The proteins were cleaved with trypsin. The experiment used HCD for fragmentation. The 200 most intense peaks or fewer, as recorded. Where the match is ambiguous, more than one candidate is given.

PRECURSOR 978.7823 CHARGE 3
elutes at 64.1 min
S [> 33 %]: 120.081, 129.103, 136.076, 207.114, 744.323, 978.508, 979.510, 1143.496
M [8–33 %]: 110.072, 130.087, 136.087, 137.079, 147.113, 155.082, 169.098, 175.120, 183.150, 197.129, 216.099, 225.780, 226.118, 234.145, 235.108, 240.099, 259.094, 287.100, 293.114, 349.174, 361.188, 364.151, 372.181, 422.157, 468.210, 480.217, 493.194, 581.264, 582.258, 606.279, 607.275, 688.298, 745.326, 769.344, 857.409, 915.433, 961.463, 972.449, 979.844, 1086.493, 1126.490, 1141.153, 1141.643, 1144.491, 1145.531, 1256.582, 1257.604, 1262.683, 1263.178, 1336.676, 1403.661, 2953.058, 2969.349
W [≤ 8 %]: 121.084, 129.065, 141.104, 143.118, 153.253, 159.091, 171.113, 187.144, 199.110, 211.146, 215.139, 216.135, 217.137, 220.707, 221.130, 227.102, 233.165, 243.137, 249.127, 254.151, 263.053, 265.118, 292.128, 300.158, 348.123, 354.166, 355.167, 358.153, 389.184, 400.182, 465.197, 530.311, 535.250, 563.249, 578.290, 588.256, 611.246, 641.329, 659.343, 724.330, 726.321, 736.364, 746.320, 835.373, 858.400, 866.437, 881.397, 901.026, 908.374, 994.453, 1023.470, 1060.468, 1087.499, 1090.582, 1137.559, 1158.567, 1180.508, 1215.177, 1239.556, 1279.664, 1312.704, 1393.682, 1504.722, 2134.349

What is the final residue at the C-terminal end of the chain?
It is lysine (K).

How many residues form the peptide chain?
The peptide is 26 residues long.

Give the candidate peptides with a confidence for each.
AYEELYGPAYSGETFLGNDIYTMDSK [90%]

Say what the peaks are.
imm F = 120.081 | imm F M+1 = 121.084 | y(1)-H2O = 129.103 | y(1)-NH3 = 130.087 | imm Y = 136.076 | imm Y M+1 = 137.079 | int PA-CO = 141.104 | int LG-CO = 143.118 | y(1) = 147.113 | int GP = 155.082 | int PA = 169.098 | int LG = 171.113 | a(2) = 207.114 | y(2)-H2O = 216.135 | int GPA = 226.118 | y(2) = 234.145 | b(2) = 235.108 | int EE = 259.094 | int YT = 265.118 | int GND = 287.100 | int YE = 293.114 | int TMD = 348.123 | y(3) = 349.174 | int EEL-H2O = 354.166 | b(3) = 364.151 | int EEL = 372.181 | int YGPA = 389.184 | int LGND = 400.182 | int YEE = 422.157 | a(4) = 465.197 | y(4) = 480.217 | b(4) = 493.194 | y(5)-H2O = 563.249 | y(5) = 581.264 | b(5) = 606.279 | y(6)-H2O = 726.321 | y(6) = 744.323 | y(6) M+1 = 745.326 | b(6) = 769.344 | y(7) = 857.409 | y(8) = 972.449 | b(9) = 994.453 | y(9) = 1086.493 | y(9) M+1 = 1087.499 | y(10)-NH3 = 1126.490 | y(10) = 1143.496 | y(10) M+1 = 1144.491 | y(11)-NH3 = 1239.556 | y(11) = 1256.582 | y(12) = 1403.661 | y(13) = 1504.722